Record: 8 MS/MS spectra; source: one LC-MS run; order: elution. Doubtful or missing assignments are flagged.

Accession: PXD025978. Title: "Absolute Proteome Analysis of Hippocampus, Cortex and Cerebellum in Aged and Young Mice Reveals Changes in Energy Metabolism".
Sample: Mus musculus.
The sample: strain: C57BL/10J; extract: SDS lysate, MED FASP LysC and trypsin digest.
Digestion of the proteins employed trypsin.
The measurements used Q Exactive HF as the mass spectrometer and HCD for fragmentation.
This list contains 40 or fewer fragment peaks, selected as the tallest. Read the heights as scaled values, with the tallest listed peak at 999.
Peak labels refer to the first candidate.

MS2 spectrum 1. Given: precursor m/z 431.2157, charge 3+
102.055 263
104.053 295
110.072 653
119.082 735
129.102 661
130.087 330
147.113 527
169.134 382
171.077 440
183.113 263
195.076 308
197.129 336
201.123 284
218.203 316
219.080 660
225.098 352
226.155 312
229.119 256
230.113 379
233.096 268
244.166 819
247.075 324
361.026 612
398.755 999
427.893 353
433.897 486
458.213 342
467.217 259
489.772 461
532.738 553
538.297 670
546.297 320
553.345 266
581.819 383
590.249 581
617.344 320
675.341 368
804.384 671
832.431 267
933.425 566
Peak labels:
* 102.055 = imm(E)
* 104.053 = imm(M)
* 129.102 = y1-H2O
* 130.087 = y1-NH3
* 147.113 = y1
Peptide call: QLM(+15.99)QDELDRK
Reliability: 0.60
Observed mass: 1290.625 Da
Further peaks fit a co-eluting peptide: LDMEEEERNK (3+, m/z 431.53): b2 229.119, y4 546.297, y5 675.341, y6 804.384, y7 933.425

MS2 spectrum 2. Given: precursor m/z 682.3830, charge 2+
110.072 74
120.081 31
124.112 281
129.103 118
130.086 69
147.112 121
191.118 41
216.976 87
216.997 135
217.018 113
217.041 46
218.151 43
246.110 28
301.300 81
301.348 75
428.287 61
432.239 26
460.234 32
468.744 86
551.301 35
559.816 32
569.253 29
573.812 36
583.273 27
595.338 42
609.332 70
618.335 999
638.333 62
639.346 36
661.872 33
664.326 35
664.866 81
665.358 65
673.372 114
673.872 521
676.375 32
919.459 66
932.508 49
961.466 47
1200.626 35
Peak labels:
* 120.081 = imm(F)
* 129.103 = y1-H2O
* 130.086 = y1-NH3
* 147.112 = y1
* 191.118 = a2
* 218.151 = y2
* 428.287 = y4
* 432.239 = b4
* 460.234 = b8-NH3++
* 468.744 = b8++
* 573.812 = b10++
* 609.332 = b11++
* 673.372 = prec-H2O++
* 673.872 = prec-NH3++
* 919.459 = b8-NH3
* 1200.626 = b11-NH3
Peptide call: FAGRSFRNPLAK
Reliability: 0.90
Modified residues: none
Chemical formula: C62H98N20O15
Protein match: Alpha-enolase (Eno1, P17182)
Protein positions: 423-434
Observed mass: 1362.751 Da

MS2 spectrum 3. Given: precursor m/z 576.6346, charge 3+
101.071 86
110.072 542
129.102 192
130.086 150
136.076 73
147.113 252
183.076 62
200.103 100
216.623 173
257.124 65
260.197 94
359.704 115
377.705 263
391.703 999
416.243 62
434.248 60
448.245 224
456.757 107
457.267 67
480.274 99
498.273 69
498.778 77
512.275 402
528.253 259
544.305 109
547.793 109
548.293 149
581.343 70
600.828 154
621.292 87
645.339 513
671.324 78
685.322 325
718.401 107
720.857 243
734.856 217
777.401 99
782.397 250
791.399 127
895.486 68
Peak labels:
* 101.071 = imm(Q)
* 129.102 = y1-H2O
* 130.086 = y1-NH3
* 147.113 = y1
* 200.103 = internal GAA
* 257.124 = internal GAAG
* 260.197 = y2
* 498.778 = y9-H2O++
* 528.253 = b6
* 600.828 = y10++
* 621.292 = b12++
* 685.322 = b13++
* 734.856 = b14++
* 777.401 = y15-H2O++
* 782.397 = b15-H2O++
* 791.399 = b15++
Peptide call: RGAAGDWGERANQVLK
Reliability: 0.90
Modified residues: none
Chemical formula: C73H118N26O23
Protein match: Nucleolar and coiled-body phosphoprotein 1 (Nolc1, E9Q5C9)
Protein positions: 651-666
Observed mass: 1726.882 Da

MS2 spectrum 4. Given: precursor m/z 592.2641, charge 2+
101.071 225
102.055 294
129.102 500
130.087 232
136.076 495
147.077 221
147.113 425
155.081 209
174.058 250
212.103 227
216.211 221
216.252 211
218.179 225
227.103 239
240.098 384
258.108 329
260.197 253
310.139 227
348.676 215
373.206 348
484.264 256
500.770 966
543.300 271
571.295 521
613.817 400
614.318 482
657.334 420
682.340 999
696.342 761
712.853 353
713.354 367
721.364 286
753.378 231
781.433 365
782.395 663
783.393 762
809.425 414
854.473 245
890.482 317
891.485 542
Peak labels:
* 101.071 = imm(Q)
* 102.055 = imm(E)
* 129.102 = y1-H2O
* 130.087 = y1-NH3
* 147.113 = y1
* 174.058 = b1
* 373.206 = y3
* 682.340 = y6
* 753.378 = y7
Peptide call: (+42.01)-MEQAPPDPEK
Reliability: 0.90
Modified residues: acetylation on the N-terminus
Chemical formula: C50H78N12O19S
Protein match: Sorting nexin-4 (Snx4, Q91YJ2)
Protein positions: 1-10
Observed mass: 1182.514 Da
Further peaks fit a co-eluting peptide: RQAQSPGGVSSEVEVLK (3+, m/z 590.98): y2 260.197, b4 484.264, b5 571.295, b8 782.395, y8 890.482

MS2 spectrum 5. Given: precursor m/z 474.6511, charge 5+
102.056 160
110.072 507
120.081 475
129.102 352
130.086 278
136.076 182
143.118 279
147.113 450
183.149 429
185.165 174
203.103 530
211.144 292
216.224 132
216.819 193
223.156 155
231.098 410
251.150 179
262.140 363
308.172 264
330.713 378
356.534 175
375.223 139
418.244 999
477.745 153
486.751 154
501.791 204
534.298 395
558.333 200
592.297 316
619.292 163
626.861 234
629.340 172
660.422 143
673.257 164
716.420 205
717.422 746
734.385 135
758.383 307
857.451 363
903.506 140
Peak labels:
* 102.056 = imm(E)
* 110.072 = imm(H)
* 129.102 = y1-H2O
* 130.086 = y1-NH3
* 136.076 = imm(Y)
* 147.113 = y1
* 356.534 = y8+++
* 477.745 = b8-H2O++
* 486.751 = b8++
* 534.298 = y8++
* 592.297 = b10-H2O++
* 629.340 = y4
* 734.385 = b6
* 758.383 = y5
* 857.451 = y6
Peptide call: TRLEAYHTQTTPLVEYYRK
Reliability: 0.90
Modified residues: none
Chemical formula: C107H165N29O32
Protein match: Adenylate kinase 2, mitochondrial (Ak2, Q9WTP6)
Protein positions: 185-203
Observed mass: 2368.219 Da

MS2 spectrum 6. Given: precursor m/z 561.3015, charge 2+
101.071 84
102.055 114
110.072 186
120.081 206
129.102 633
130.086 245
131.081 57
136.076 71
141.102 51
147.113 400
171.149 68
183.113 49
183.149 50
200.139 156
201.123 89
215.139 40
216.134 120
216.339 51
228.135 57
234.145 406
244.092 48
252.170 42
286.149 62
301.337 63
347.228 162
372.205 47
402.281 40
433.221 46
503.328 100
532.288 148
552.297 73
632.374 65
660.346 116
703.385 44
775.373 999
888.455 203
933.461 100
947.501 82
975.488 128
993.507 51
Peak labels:
* 101.071 = imm(Q)
* 102.055 = a1
* 120.081 = imm(F)
* 129.102 = y1-H2O
* 130.086 = y1-NH3
* 147.113 = y1
* 183.113 = internal LS-H2O
* 200.139 = internal VQ-CO
* 201.123 = internal LS
* 216.134 = y2-H2O
* 228.135 = internal VQ
* 234.145 = y2
* 244.092 = internal QD
* 286.149 = b2
* 347.228 = y3
* 433.221 = b3
* 532.288 = b4
* 552.297 = prec-H2O++
* 660.346 = b5
* 775.373 = b6
* 888.455 = b7
* 975.488 = b8
Peptide call: (+42.01)-SRFVQDLSK
Reliability: 0.99
Modified residues: acetylation on the N-terminus
Chemical formula: C49H80N14O16
Protein match: UTP--glucose-1-phosphate uridylyltransferase (Ugp2, Q91ZJ5)
Protein positions: 2-10
Observed mass: 1120.588 Da

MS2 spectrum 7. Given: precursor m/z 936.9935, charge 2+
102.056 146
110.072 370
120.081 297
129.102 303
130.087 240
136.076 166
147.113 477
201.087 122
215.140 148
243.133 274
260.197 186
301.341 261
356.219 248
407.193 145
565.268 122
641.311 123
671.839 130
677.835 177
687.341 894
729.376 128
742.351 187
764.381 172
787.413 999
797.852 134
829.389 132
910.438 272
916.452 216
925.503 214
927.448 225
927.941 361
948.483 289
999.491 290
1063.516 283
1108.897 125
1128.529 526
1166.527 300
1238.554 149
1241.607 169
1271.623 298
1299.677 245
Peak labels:
* 102.056 = imm(E)
* 120.081 = imm(F)
* 129.102 = y1-H2O
* 130.087 = y1-NH3
* 147.113 = y1
* 215.140 = a2
* 243.133 = b2
* 356.219 = b3
* 687.341 = y6
* 1271.623 = y12
Peptide call: IELFVGGELIDPGDDRK
Reliability: 0.90
Modified residues: none
Chemical formula: C83H133N21O28
Protein match: Ubiquitin carboxyl-terminal hydrolase 9X (Usp9x, P70398)
Protein positions: 932-948
Observed mass: 1871.972 Da

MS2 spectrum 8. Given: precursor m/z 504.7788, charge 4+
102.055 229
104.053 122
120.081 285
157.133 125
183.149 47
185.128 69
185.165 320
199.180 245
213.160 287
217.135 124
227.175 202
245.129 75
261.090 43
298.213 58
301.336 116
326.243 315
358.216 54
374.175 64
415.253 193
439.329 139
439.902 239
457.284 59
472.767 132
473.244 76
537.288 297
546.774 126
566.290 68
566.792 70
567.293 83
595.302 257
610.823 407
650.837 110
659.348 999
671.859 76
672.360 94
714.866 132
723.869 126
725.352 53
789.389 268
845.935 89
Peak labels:
* 102.055 = imm(E)
* 104.053 = imm(M)
* 120.081 = imm(F)
* 157.133 = internal AL-CO
* 185.128 = internal AL
* 185.165 = a2
* 199.180 = internal IL-CO
* 213.160 = b2
* 217.135 = internal LM-CO
* 227.175 = internal IL
* 245.129 = internal LM
* 261.090 = internal ME
* 326.243 = b3
* 358.216 = internal ILM
* 374.175 = internal LME
* 415.253 = y7++
* 439.329 = b4
* 439.902 = y11+++
* 457.284 = internal VILM
* 472.767 = y8++
* 537.288 = y9++
* 610.823 = y10++
* 650.837 = y11-NH3++
* 659.348 = y11++
* 714.866 = y12-H2O++
* 723.869 = y12++
* 789.389 = y13++
* 845.935 = y14++
Peptide call: LVILMEPFEDALRERGK
Reliability: 0.99
Modified residues: none
Chemical formula: C90H150N24O26S
Protein match: Long-chain-fatty-acid--CoA ligase 6 (Acsl6, Q91WC3)
Protein positions: 223-239
Observed mass: 2015.086 Da